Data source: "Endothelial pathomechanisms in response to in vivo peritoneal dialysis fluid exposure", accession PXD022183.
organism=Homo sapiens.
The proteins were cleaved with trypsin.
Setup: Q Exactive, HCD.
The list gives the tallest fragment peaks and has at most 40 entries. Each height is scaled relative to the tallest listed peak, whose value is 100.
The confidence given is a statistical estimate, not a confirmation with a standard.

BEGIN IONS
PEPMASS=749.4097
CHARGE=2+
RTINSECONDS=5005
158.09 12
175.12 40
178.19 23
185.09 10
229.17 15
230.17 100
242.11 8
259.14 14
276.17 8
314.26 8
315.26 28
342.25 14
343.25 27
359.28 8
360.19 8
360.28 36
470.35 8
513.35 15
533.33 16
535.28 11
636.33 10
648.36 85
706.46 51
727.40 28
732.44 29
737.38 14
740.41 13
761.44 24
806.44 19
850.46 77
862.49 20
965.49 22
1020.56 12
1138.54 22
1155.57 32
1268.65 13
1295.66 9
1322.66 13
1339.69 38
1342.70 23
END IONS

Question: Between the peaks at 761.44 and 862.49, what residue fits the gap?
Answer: Gap: 101.05 | Match: threonine (T) | Residue mass: 101.05

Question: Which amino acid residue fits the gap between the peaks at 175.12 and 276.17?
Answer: The residue matching the gap of 101.05 is threonine (T), residue mass 101.05.

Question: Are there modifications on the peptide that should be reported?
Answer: Yes, specifically a TMT 6/10/11-plex tag on the N-terminus and oxidation to kynurenine on W2.

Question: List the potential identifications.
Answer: (tmt)-LW(kyn)DLTTGTTTR (high)

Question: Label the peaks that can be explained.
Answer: 158.09 (y1-NH3), 175.12 (y1), 230.17 (cleaved tag), 259.14 (y2-NH3), 276.17 (y2), 315.26 (a1), 343.25 (b1), 360.19 (y3-NH3), 533.33 (b2), 535.28 (y5), 636.33 (y6), 648.36 (b3), 737.38 (y7), 740.41 (p-H2O^2+), 761.44 (b4), 850.46 (y8), 862.49 (b5), 965.49 (y9), 1020.56 (b7), 1138.54 (y10-NH3), 1155.57 (y10)